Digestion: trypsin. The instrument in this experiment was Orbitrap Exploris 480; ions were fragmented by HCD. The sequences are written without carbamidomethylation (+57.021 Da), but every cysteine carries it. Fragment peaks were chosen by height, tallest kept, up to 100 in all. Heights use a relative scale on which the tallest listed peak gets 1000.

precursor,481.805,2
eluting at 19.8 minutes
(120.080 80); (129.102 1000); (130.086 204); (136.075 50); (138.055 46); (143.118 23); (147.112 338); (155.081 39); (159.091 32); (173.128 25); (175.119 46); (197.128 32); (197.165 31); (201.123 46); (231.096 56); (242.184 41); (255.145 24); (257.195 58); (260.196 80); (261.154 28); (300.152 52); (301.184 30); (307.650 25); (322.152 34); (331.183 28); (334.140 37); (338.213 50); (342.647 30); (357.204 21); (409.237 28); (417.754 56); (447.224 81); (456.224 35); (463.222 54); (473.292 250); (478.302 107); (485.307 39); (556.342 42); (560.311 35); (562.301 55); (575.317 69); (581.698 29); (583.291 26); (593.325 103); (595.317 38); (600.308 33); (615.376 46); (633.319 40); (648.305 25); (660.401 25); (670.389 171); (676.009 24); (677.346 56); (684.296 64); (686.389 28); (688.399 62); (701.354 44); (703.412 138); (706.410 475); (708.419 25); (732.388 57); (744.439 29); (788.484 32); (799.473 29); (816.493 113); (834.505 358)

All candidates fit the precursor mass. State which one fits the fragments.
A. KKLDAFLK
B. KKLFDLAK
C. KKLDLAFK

Final answer: A, KKLDAFLK. b and y ions matched in the spectrum: 12 for A, 7 for B and 9 for C.

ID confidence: very high
Peak labels:
129.102,y1-H2O
706.410,y6
834.505,y7
147.112,y1
473.292,parent-NH3(2+)
130.086,y1-NH3
703.412,b6
816.493,b7
478.302,y4
593.325,y5
447.224,int. LDAF
260.196,y2
120.080,F immonium
575.317,y5-H2O
688.399,y6-H2O
257.195,b2
417.754,y7(2+)
300.152,int. LDA
556.342,b5
242.184,y2-H2O
485.307,b4
334.140,int. DAF
799.473,b7-NH3
686.389,b6-NH3